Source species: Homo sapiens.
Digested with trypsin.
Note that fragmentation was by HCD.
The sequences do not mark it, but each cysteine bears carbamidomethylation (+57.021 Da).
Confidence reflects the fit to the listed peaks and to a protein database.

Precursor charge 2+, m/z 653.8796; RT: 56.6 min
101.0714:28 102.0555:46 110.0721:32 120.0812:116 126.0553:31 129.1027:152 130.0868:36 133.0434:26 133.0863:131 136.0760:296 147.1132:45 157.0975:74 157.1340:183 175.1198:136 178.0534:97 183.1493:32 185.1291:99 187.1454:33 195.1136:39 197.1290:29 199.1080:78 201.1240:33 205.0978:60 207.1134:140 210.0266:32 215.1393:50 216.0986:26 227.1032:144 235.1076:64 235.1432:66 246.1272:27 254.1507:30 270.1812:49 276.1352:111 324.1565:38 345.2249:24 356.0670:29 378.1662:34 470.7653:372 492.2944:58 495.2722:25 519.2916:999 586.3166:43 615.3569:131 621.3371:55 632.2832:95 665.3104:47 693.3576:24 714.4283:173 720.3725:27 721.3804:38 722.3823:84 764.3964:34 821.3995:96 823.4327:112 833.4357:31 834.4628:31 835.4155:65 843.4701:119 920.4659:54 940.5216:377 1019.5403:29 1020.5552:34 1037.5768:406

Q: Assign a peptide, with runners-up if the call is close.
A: GVIPPEVGNVAVR
How sure: very strong

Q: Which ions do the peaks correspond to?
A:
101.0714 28 n/a
102.0555 46 immonium E
110.0721 32 n/a
120.0812 116 n/a
126.0553 31 n/a
129.1027 152 a2+
130.0868 36 n/a
133.0434 26 n/a
133.0863 131 n/a
136.0760 296 n/a
147.1132 45 n/a
157.0975 74 b2+
157.1340 183 n/a
175.1198 136 y1+
178.0534 97 n/a
183.1493 32 n/a
185.1291 99 n/a
187.1454 33 n/a
195.1136 39 internal-PP
197.1290 29 n/a
199.1080 78 internal-PE-CO
201.1240 33 n/a
205.0978 60 n/a
207.1134 140 n/a
210.0266 32 n/a
215.1393 50 n/a
216.0986 26 n/a
227.1032 144 internal-PE
235.1076 64 n/a
235.1432 66 n/a
246.1272 27 n/a
254.1507 30 n/a
270.1812 49 b3+
276.1352 111 n/a
324.1565 38 internal-PPE
345.2249 24 y3+
356.0670 29 n/a
378.1662 34 n/a
470.7653 372 y9++
492.2944 58 n/a
495.2722 25 n/a
519.2916 999 y10++
586.3166 43 n/a
615.3569 131 y6+
621.3371 55 n/a
632.2832 95 n/a
665.3104 47 n/a
693.3576 24 n/a
714.4283 173 y7+
720.3725 27 n/a
721.3804 38 n/a
722.3823 84 n/a
764.3964 34 n/a
821.3995 96 n/a
823.4327 112 n/a
833.4357 31 n/a
834.4628 31 n/a
835.4155 65 n/a
843.4701 119 y8+
920.4659 54 n/a
940.5216 377 y9+
1019.5403 29 n/a
1020.5552 34 y10-NH3+
1037.5768 406 y10+

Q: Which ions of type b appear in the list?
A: b2 and b3.